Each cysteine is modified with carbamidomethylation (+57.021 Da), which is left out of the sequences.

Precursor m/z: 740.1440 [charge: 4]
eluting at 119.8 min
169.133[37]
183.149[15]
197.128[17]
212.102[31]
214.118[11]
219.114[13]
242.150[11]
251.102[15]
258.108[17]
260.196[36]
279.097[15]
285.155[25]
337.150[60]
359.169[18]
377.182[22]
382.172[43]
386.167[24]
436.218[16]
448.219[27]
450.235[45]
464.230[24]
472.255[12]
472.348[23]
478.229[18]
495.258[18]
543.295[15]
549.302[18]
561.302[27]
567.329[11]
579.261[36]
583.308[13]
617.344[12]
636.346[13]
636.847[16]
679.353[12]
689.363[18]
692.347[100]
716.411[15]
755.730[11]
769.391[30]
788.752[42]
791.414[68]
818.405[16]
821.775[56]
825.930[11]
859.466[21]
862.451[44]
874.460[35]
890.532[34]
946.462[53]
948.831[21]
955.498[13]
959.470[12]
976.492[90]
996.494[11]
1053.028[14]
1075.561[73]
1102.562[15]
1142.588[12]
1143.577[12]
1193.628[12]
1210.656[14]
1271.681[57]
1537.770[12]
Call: ID[Dehydrated]GNLVVRPYTPISSDDDKGFVDLVIK
Probability: 35%
Next best: n/a
Matched peaks:
169.133[37] ?
183.149[15] ?
197.128[17] ?
212.102[31] ?
214.118[11] ?
219.114[13] ?
242.150[11] ?
251.102[15] ?
258.108[17] ?
260.196[36] y_2
279.097[15] ?
285.155[25] int(GNL)
337.150[60] ?
359.169[18] ?
377.182[22] ?
382.172[43] b_4
386.167[24] ?
436.218[16] ?
448.219[27] int(DKGF)
450.235[45] ?
464.230[24] ?
472.255[12] ?
472.348[23] y_4
478.229[18] b_5-NH3
495.258[18] b_5
543.295[15] ?
549.302[18] ?
561.302[27] ?
567.329[11] y_10++
579.261[36] ?
583.308[13] y_16+++
617.344[12] ?
636.346[13] ?
636.847[16] ?
679.353[12] ?
689.363[18] ?
692.347[100] ?
716.411[15] ?
755.730[11] y_20+++
769.391[30] y_14++
788.752[42] y_21+++
791.414[68] ?
818.405[16] ?
821.775[56] y_22+++
825.930[11] y_15++
859.466[21] y_23+++
862.451[44] ?
874.460[35] y_16++
890.532[34] y_8
946.462[53] ?
948.831[21] y_26+++
955.498[13] ?
959.470[12] ?
976.492[90] ?
996.494[11] ?
1053.028[14] ?
1075.561[73] ?
1102.562[15] ?
1142.588[12] ?
1143.577[12] ?
1193.628[12] b_11-NH3
1210.656[14] b_11
1271.681[57] ?
1537.770[12] y_14

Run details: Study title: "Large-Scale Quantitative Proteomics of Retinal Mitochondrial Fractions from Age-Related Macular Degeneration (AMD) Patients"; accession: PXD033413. This sample is of Homo sapiens origin. The protein sample was treated with trypsin for digestion. Data acquired on Orbitrap Fusion Lumos.